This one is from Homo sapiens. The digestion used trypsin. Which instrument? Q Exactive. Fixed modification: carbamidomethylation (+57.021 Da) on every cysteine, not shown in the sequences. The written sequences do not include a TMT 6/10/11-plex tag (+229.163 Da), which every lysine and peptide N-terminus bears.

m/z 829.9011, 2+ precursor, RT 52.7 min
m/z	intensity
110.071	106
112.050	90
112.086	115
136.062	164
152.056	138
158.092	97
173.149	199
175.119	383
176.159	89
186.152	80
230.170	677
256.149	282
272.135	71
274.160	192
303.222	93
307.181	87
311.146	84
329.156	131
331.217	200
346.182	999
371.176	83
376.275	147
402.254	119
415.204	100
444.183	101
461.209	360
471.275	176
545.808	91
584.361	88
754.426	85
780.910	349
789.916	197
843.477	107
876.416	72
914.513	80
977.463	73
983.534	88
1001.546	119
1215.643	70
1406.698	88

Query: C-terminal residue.
R = arginine.

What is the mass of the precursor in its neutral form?
1657.788 Da. Working: subtract the proton mass 1.00728 from the m/z, then multiply by 2.

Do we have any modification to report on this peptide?
Yes, it has phosphorylation on S3.

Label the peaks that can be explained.
175.12	y1
346.18	y3
461.21	y4
876.42	y9
977.46	y10
331.22	b1
402.25	b2
158.09	y1-NH3
272.14	y2-NH3
329.16	y3-NH3
444.18	y4-NH3
471.28	b3-H3PO4
584.36	b4-H3PO4
843.48	b7-H3PO4
914.51	b8-H3PO4
1001.55	b9-H3PO4
1215.64	b11-H3PO4
303.22	a1
780.91	precursor-H3PO4(2+)
112.09	imm(R-NH3)
230.17	cleaved tag

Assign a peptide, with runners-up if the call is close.
#1 TAS[Phospho]LTSAASVDGNR (confident)

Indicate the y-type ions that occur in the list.
y1, y3, y4, y9 and y10.

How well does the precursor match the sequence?
m/z (calc) = 829.9010; error = +0.1 ppm.